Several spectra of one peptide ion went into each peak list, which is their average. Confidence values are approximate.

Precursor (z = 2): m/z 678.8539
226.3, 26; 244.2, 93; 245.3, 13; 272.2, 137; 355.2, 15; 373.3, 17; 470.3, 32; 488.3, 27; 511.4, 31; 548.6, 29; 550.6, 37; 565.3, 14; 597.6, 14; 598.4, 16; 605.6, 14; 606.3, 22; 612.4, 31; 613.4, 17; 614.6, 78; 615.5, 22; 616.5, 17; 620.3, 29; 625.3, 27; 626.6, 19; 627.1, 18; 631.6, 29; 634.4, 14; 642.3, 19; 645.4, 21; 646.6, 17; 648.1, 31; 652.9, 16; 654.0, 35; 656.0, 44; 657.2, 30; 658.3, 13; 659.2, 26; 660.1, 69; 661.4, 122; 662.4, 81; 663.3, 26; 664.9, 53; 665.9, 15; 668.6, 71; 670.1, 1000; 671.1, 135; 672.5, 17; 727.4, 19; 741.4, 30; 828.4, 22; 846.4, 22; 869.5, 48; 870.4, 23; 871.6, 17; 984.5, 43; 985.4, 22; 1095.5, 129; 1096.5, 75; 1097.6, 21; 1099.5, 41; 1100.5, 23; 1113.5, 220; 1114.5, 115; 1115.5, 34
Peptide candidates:
1) EKDDKETPAVPK: 99%
Organism: Rattus norvegicus; Order not shown by the fragments: E1-K2, P8-V10, P11-K12
Labelled peaks: y2 +PK at 244.2 | y5 +PAV at 511.4 | y6 +T at 612.4 | y7 +E at 741.4 | y8 +K at 869.5 | y9 +D at 984.5 | y10 +D at 1099.5 | b4 at 488.3 | b7 +KET at 846.4 | b10 +PAV at 1113.5 | b4-H2O at 470.3 | b7-H2O at 828.4 | b10-H2O at 1095.5 | precursor-H2O^2 at 670.1 | y8 isotope at 870.4 | y9 isotope at 985.4 | y10 isotope at 1100.5 | b10 isotope at 1114.5

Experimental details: Taxonomy: Rattus norvegicus. MS/MS fragmentation: CID. Fragment m/z values are accurate only to about 0.5.